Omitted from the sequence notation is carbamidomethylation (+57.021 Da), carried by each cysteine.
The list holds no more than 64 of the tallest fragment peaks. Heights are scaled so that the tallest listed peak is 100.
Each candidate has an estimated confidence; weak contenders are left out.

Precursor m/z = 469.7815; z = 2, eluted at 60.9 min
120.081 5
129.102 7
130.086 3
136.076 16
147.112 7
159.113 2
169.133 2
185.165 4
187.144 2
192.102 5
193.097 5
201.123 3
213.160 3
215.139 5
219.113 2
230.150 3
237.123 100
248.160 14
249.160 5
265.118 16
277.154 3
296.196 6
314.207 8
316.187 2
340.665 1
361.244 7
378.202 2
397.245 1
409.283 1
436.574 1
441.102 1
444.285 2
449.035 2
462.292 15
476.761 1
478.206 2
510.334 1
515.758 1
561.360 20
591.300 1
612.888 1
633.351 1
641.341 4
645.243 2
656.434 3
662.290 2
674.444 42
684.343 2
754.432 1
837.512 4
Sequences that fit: {"TYLVTLTK": 0.99}
Mods: none
Precursor mass error: +0.0 ppm
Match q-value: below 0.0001
Protein: non-specific protein-tyrosine kinase (LOC113495033, A0A7E5VM51)
Residues: 838-845
Species: Trichoplusia ni
Order taken from the database: none
Annotation:
y1-H2O 129.10
y1-NH3 130.09
imm Y 136.08
y1 147.11
internal-LV-CO 185.17
internal-TL-CO 187.14
internal-VT 201.12
internal-LV 213.16
internal-TL 215.14
y2-H2O 230.15
a2 237.12
y2 248.16
internal-YL-CO 249.16
b2 265.12
internal-YL 277.15
internal-LVT-H2O 296.20
internal-LVT 314.21
internal-TLT 316.19
y3 361.24
b3 378.20
y4-H2O 444.29
y4 462.29
y5 561.36
y6-H2O 656.43
y6 674.44
y7 837.51

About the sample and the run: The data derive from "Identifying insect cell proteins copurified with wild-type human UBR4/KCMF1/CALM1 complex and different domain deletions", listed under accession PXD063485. The biological material was derived from Trichoplusia ni. Sample details: strain: High Five cells; material: purified recombinant human UBR4/KCMF1/CALM1 complex with copurified insect proteins; extract: HisTrap affinity and size-exclusion purification. Proteolytic enzyme: trypsin. Instrument and fragmentation method: Orbitrap Exploris 480, HCD.